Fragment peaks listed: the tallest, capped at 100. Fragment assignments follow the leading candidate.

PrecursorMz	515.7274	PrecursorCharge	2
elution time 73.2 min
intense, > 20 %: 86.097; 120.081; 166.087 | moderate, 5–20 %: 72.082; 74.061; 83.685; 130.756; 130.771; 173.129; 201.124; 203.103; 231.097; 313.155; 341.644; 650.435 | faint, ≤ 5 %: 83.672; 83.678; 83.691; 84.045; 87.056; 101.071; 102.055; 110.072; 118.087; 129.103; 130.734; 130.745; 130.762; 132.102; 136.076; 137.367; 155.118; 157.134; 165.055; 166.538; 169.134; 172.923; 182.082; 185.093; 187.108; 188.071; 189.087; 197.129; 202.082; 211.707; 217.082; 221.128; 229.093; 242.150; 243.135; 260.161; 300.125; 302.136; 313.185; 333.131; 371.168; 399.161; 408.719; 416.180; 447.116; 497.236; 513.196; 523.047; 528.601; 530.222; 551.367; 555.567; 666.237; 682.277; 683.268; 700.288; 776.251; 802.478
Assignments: {"166.087": "y1 +F", "313.155": "y2 +F", "231.097": "b2 +TE", "302.136": "b3 +A", "416.180": "b4 +N", "530.222": "b5 +N", "513.196": "b5-NH3", "700.288": "b7-H2O", "74.061": "a1", "203.103": "a2", "189.087": "internal ST", "202.082": "internal NS", "229.093": "internal NN", "84.045": "Imm-E-H2O", "87.056": "Imm-N", "102.055": "Imm-E", "120.081": "Imm-F"}
Proposed peptides: {"TEANNSTFF": "99%"}
Precursor error: -0.1 ppm; Intensity explained: 50%; Bonds covered: 6 of 8; Observed mass: 1029.440 Da; Order not fixed by the main ion series: T1-E2, S6-T7

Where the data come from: The sample was obtained from Homo sapiens. The sample: material: xenograft tumor from NSG mouse; clinical group: acute myeloid leukemia; extract: MHC class I peptides. The peptides under study were measured in the absence of a protease digestion step. The spectra were recorded on Q Exactive HF.